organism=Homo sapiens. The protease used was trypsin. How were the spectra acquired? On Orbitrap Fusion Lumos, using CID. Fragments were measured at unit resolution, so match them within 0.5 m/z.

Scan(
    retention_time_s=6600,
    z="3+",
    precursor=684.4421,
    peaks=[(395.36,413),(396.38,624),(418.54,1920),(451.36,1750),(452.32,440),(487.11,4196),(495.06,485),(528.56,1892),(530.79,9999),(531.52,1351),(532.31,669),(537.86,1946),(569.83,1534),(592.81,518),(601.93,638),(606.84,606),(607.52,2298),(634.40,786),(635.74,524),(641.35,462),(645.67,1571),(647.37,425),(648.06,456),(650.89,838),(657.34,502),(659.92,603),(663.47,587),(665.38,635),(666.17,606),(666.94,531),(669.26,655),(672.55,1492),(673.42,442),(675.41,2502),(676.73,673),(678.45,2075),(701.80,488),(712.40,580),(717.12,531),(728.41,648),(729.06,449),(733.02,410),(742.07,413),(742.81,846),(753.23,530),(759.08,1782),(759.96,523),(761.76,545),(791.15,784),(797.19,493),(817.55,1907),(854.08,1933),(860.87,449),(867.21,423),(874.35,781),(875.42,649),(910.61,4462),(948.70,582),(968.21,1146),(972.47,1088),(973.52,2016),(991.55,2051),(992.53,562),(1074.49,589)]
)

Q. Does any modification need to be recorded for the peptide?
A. Yes, the peptide bears a TMTpro tag on the N-terminus and a TMTpro tag on K4.

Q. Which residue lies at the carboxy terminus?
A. Valine, i.e. V.

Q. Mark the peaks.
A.
b(1)	418.54
a(2)	487.11
b(4)^2+	530.79
precursor-H2O^3+	678.45
y(10)^2+	712.40
b(8)^2+	733.02
y(12)^2+	817.55
b(10)^2+	854.08
b(11)^2+	910.61
y(9)	991.55
y(9) iso1	992.53

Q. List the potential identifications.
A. (tmtpro)-IPLK(tmtpro)PPPLELLNV
How sure: 0.99
Close rivals: none close

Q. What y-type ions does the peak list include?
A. y9, y10 and y12.

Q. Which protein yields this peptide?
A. Nucleoporin NUP42 (NUP42, O15504), residues 411 to 423.

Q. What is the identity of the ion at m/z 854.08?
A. Peak at m/z 854.08, assigned b(10)^2+: the first 10 residues (IPLKPPPLEL), charge 2+.